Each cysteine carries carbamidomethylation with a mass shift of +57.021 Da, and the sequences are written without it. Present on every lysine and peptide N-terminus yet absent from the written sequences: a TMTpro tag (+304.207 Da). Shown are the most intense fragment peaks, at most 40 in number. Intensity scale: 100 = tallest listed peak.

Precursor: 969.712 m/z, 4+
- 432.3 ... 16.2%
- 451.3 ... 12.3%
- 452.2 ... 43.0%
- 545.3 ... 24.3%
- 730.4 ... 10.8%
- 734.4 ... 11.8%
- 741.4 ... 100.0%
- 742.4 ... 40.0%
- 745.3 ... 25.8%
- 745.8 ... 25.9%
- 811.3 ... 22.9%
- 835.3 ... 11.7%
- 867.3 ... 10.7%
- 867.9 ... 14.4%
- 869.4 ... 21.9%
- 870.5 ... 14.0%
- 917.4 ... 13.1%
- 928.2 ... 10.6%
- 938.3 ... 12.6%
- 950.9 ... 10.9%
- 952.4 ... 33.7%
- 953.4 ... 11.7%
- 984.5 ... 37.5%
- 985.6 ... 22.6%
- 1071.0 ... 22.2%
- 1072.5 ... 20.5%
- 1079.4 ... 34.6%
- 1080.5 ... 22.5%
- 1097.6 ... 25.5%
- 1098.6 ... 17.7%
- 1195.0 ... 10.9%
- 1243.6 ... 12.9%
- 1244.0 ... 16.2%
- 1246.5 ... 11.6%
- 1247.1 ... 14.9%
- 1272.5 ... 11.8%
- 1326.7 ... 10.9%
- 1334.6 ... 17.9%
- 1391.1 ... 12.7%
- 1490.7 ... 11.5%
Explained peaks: y6 at 741.4, b1 at 452.2, y6 isotope at 742.4, y8 at 984.5, b7 at 1079.4, y9 at 1097.6, y4 at 545.3, y8 isotope at 985.6, b7 isotope at 1080.5, y7 at 869.4, y17^2+ at 1072.5, y9 isotope at 1098.6, y3 at 432.3, y7 isotope at 870.5, b4 at 734.4, b5 at 835.3, y15^2+ at 950.9
Sequence: M(ox)PGQTEDPAELMLENYDTM(ox)YLLDQPVLEQR (confidence 0.85); else M(ox)PGQTEDPAELM(ox)LENYDTMYLLDQPVLEQR (confidence 0.05)
Too few site-determining ions to place the modification firmly.
Modified residues: oxidation on M1 and oxidation on M19
Share of listed intensity explained: 57%
Bond coverage: 12 of 29
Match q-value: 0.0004
Protein's organism: Homo sapiens
Precursor neutral mass: 3874.819 Da

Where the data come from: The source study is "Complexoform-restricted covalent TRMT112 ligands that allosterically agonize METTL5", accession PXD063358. The specimen is from Homo sapiens. Protease used: trypsin. Precursor fragmentation: CID. Fragment m/z values are accurate only to about 0.5.